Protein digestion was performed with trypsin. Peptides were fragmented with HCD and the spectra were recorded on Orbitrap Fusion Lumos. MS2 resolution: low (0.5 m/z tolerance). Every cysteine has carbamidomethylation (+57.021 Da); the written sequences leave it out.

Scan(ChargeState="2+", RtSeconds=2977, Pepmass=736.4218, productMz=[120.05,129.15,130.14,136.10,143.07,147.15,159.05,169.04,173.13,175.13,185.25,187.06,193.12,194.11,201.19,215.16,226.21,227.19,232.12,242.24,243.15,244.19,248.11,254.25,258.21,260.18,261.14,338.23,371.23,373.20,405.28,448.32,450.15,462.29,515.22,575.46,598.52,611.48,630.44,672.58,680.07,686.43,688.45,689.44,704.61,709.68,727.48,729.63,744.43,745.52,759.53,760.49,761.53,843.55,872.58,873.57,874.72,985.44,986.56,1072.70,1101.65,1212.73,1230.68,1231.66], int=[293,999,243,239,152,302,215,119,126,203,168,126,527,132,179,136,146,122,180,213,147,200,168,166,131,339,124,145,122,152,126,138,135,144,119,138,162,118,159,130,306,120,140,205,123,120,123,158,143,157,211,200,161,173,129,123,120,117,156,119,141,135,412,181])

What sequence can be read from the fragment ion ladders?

Precursor (2+) at m/z 736.4218: neutral mass 1470.829 Da.

y series, C-terminal residue first, counted from water plus a proton (19.018):
y1 147.15: +128.13 = K/Q
y2 260.18: +113.03 = L/I
y4 462.29: +202.11 = possibly A + M, or D + S, or T + T
y5 575.46: +113.17 = L/I
y6 688.45: +112.99 = L/I
y7 759.53: +71.08 = A
y8 872.58: +113.05 = L/I
y9 986.56: +113.98 = N
y10 1101.65: +115.09 = D
y11 1230.68: +129.03 = E
From the final y ion to the whole peptide (MH+): 241.16 = possibly K/Q + L/I

With a proton (1.007) as the starting point, the b ladder from the N-terminus reads:
b2 242.24: +241.23 = possibly K/Q + L/I
b3 371.23: +128.99 = E
b(n) 1212.73: +841.50 = an unread stretch
Whole peptide (MH+, less water) minus the last b ion: 241.10 = possibly K/Q + L/I

These singly charged ions give only part of the sequence: [241.23 Da]EDNLALL[202.11 Da]L(K/Q). Read L as L or I.

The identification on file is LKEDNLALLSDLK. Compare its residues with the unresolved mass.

241.23 = LK (calculated 241.179)
202.11 = SD (calculated 202.059)
The whole peptide comes to 1470.829 Da, against 1470.829 measured.

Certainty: firm, 99%
Identified fragments:
y1-H2O	129.15
y1	147.15
b2	242.24
y2	260.18
b3	371.23
y4	462.29
y5	575.46
y12²⁺	680.07
y6	688.45
precursor-H2O²⁺	727.48
y7	759.53
y8	872.58
y9	986.56
y10	1101.65
b11	1212.73
y11	1230.68
y11 13C	1231.66